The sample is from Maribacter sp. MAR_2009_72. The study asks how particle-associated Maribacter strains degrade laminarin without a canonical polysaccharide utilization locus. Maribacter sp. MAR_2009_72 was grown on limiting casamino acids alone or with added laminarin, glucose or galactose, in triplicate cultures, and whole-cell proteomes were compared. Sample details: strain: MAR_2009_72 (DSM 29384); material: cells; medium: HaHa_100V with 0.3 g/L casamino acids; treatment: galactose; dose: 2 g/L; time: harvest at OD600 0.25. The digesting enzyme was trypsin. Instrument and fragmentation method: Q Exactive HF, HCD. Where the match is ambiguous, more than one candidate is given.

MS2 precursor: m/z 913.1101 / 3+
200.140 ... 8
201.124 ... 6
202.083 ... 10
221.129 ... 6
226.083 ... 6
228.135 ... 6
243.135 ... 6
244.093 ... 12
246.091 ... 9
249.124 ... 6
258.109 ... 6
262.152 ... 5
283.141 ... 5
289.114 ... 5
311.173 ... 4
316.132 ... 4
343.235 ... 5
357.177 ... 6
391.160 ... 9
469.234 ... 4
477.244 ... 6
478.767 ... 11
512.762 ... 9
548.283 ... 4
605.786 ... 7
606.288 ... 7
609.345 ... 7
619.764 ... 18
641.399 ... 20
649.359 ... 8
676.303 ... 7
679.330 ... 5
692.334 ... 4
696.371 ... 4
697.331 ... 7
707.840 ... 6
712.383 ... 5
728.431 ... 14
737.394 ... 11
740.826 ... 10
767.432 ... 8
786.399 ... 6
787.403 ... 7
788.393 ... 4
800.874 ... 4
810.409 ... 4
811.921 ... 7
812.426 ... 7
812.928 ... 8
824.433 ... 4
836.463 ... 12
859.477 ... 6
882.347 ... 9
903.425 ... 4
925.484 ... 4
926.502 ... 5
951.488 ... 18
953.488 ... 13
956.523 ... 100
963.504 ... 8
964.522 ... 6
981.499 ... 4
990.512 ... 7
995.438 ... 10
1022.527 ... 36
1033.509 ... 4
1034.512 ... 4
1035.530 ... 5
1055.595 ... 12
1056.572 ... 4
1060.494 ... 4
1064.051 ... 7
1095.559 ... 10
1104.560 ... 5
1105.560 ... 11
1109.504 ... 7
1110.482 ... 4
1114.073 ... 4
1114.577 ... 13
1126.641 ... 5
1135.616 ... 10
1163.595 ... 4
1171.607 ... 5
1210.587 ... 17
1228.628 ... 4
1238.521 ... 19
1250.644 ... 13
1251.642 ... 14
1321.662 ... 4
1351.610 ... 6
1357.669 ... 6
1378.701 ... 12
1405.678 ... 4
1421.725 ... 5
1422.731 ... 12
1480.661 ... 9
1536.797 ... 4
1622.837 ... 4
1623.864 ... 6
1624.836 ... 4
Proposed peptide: GAWHEWDINEIEMAVPMSPGQVLK
Chance of being right: 90%
Modifications: none
Elemental formula: C123H185N31O36S2
Calculated mass: 2736.3040 Da
Mass error: +1.6 ppm
Intensity explained: 31%
Backbone bonds with an ion: 11 of 23
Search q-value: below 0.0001
Measured neutral mass: 2736.308 Da
Order not fixed by the main ion series: G1-D7, N9-E10, P19-K24
Fragment ions: y9 at 956.523, y6 at 641.399, b10 at 1238.521, b10 2+ at 619.764, y7 at 728.431, y10 at 1055.595, y9 2+ at 478.767, b8 at 995.438, b12 2+ at 740.826, b12 at 1480.661, b7 at 882.347, b11 2+ at 676.303, int. INE at 357.177, b11 at 1351.610, y8 at 859.477, y11 at 1126.641, int. PGQ at 283.141, int. PMS at 316.132